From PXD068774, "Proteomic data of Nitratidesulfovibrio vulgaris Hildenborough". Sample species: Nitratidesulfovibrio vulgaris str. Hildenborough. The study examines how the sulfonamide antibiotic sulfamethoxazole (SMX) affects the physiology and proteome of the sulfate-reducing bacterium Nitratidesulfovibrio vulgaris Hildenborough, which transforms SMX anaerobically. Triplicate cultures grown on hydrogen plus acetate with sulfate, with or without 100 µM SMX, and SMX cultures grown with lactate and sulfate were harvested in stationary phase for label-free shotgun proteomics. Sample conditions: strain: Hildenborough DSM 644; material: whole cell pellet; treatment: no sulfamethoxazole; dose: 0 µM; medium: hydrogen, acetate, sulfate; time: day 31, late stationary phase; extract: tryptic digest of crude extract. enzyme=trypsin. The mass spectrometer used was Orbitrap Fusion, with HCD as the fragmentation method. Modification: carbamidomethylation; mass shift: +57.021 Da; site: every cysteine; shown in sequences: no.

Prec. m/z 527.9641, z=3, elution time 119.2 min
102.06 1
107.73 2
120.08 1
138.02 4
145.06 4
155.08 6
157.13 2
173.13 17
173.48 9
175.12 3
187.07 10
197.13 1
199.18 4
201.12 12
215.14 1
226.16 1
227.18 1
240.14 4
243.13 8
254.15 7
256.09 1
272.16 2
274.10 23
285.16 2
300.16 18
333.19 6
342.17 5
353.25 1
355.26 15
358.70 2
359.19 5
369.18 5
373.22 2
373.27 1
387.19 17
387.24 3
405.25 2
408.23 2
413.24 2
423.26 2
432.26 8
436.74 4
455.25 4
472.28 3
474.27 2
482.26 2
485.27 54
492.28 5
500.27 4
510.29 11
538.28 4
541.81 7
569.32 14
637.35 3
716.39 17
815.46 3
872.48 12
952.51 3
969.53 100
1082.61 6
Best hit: ISGELLPGVFHVSAR - 0.99
PTMs: none; Chemical formula: C72H116N20O20; Theoretical neutral mass: 1580.8675 Da; Precursor mass error: +1.9 ppm; Intensity explained: 85%; Cleavages seen: 11 of 14; From protein: Pyruvate:ferredoxin oxidoreductase (poR, Q726T1); Stretches of unproven order: I1-S2, G3-E4, S13-A14
Fragment assignments:
| m/z | ion |
|---|---|
| 175.12 | y1+ |
| 333.19 | y3+ |
| 432.26 | y4+ |
| 569.32 | y5+ |
| 285.16 | y5++ |
| 716.39 | y6+ |
| 358.70 | y6++ |
| 815.46 | y7+ |
| 408.23 | y7++ |
| 872.48 | y8+ |
| 436.74 | y8++ |
| 969.53 | y9+ |
| 485.27 | y9++ |
| 1082.61 | y10+ |
| 541.81 | y10++ |
| 201.12 | b2+ |
| 387.19 | b4+ |
| 500.27 | b5+ |
| 952.51 | y9-NH3+ |
| 240.14 | b3-H2O+ |
| 369.18 | b4-H2O+ |
| 482.26 | b5-H2O+ |
| 173.13 | a2+ |
| 359.19 | a4+ |
| 472.28 | a5+ |
| 145.06 | int SG |
| 155.08 | int PG |
| 187.07 | int GE |
| 199.18 | int LL-CO |
| 215.14 | int EL-CO |
| 227.18 | int LL |
| 243.13 | int EL |
| 254.15 | int PGV |
| 256.09 | int SGE-H2O |
| 274.10 | int SGE |
| 300.16 | int GEL |
| 413.24 | int GELL |
| 538.28 | int PGVFH |
| 637.35 | int PGVFHV |
| 102.06 | immonium E |
| 120.08 | immonium F |